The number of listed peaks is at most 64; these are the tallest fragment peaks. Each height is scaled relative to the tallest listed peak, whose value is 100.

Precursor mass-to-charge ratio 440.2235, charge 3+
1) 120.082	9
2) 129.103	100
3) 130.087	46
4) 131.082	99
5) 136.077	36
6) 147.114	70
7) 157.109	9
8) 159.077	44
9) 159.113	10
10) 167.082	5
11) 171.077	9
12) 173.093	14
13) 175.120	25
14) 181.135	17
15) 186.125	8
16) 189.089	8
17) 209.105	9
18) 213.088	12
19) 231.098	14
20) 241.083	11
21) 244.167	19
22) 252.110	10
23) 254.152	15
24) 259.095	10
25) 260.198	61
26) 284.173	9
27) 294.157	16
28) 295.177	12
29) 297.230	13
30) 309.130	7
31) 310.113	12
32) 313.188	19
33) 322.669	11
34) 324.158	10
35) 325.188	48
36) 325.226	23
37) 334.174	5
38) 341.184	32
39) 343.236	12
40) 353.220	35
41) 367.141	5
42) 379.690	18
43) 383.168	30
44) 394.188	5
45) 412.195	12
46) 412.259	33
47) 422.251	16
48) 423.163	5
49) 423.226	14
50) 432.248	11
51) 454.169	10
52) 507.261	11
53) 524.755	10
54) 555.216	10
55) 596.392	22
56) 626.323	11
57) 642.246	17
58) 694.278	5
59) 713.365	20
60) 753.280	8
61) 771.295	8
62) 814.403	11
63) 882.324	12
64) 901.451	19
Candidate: HAQGIHNVEGEK 90%
Modifications: none | Matched intensity: 21% | Backbone bonds with an ion: 5 of 11 | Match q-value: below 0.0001 | Precursor neutral mass: 1317.649 Da | Order not shown by the fragments: H1-A2, Q3-G4, I5-H6, V8-E11
Peak labels: 129.103 is y1-H2O; 130.087 is y1-NH3; 147.114 is y1; 209.105 is b2; 322.669 is b6 2+; 379.690 is b7 2+; 394.188 is b4; 626.323 is b6-H2O

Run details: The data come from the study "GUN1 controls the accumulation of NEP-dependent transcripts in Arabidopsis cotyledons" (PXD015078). Organism(s): Arabidopsis thaliana. Experimental condition: strain: Col-0; genotype: wild type; material: seedlings (cotyledons); treatment: lincomycin; time: 6 days after sowing; extract: soluble protein fraction. enzyme=trypsin. What were the spectra measured on? Q Exactive.